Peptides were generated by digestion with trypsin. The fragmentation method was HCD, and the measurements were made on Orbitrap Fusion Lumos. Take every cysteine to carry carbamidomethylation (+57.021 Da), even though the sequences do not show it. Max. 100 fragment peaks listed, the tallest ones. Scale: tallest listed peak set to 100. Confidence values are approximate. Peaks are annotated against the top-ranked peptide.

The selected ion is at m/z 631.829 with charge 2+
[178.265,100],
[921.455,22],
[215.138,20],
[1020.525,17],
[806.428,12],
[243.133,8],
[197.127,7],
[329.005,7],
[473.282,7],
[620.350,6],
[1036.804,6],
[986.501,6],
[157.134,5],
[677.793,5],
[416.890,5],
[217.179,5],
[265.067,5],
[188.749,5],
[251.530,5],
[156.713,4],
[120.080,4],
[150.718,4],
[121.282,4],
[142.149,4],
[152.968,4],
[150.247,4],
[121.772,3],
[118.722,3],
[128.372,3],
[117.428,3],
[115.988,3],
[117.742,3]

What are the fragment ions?
y4 473.28; y5 620.35; y6 806.43; y7 921.46; y8 1020.53; b2 243.13; a2 215.14; Imm-F 120.08

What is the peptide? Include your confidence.
EIVDWFNALR
Confidence in the match: confident, 99%

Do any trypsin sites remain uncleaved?
Missed cleavages: none.

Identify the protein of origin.
ArfGAP with dual PH domains 1 (A0A8I5R2R1, Papio anubis), residues 217 to 226 (not unique: other genes encoding it, 4).